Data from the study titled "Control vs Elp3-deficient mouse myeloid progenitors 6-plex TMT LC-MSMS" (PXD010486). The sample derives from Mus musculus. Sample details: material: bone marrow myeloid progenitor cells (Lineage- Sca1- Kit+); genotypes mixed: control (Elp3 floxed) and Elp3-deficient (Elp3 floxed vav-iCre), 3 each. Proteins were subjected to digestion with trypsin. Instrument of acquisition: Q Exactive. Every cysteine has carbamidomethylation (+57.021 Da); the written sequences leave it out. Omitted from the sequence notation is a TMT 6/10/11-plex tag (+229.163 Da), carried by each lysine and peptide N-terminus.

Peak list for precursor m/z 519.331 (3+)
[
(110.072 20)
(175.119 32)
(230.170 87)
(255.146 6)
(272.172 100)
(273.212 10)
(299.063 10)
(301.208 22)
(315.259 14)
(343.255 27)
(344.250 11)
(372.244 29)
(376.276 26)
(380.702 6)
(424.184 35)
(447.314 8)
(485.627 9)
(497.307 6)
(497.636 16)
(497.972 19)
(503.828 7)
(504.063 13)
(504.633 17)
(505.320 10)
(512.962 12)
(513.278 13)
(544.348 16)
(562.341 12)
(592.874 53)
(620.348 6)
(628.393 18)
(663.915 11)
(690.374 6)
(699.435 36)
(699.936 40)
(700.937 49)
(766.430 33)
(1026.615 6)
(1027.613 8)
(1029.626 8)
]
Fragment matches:
m/z 376.276: y1 +K
m/z 505.320: y2 +Q[+0.9840]
m/z 562.341: y3 +G
m/z 544.348: y6(2+) +PAK
m/z 592.874: y7(2+) +P
m/z 628.393: y8(2+) +A
m/z 301.208: b1 +A
m/z 372.244: b2 +A
m/z 273.212: a1
m/z 344.250: a2
m/z 230.170: whole tag
Putative peptide: AAPPAKGQ[+0.9840]K
Posterior probability: 99%
Elemental formula: C62[13C]12H125N14[15N]3O18; Intensity explained: 34%; Measured neutral mass: 1554.971 Da; Order taken from the database: P4-K6